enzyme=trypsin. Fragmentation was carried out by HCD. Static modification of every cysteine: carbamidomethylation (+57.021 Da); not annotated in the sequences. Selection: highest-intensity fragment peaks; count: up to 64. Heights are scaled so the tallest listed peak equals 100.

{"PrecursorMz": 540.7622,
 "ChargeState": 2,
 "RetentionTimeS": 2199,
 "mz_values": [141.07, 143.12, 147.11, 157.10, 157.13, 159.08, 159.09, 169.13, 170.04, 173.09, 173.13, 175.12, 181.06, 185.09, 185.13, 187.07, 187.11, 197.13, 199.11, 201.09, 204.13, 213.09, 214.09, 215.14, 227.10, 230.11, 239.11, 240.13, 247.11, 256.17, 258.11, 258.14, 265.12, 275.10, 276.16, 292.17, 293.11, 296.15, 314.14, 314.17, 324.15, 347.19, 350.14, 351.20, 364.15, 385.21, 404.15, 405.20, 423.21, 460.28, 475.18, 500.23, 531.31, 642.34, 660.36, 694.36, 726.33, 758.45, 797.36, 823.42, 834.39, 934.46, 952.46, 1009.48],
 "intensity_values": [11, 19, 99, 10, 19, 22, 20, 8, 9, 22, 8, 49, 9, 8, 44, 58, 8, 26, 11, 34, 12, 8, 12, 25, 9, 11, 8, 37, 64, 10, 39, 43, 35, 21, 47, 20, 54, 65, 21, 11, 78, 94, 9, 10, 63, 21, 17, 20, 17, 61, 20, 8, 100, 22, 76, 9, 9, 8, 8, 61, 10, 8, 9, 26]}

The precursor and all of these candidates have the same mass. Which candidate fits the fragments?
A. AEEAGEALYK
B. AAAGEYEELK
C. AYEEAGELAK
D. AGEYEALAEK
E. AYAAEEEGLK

The answer is D. b and y ions matched: 3 for A, 2 for B, 4 for C, 10 for D and 2 for E.

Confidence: near certain
Identified fragments:
  147.11 y1
  276.16 y2
  347.19 y3
  460.28 y4
  531.31 y5
  660.36 y6
  823.42 y7
  952.46 y8
  1009.48 y9
  258.11 b3
  642.34 y6-H2O
  934.46 y8-H2O
  230.11 a3
  256.17 int. ALA
  350.14 int. GEY
  364.15 int. YEA
  385.21 int. EALA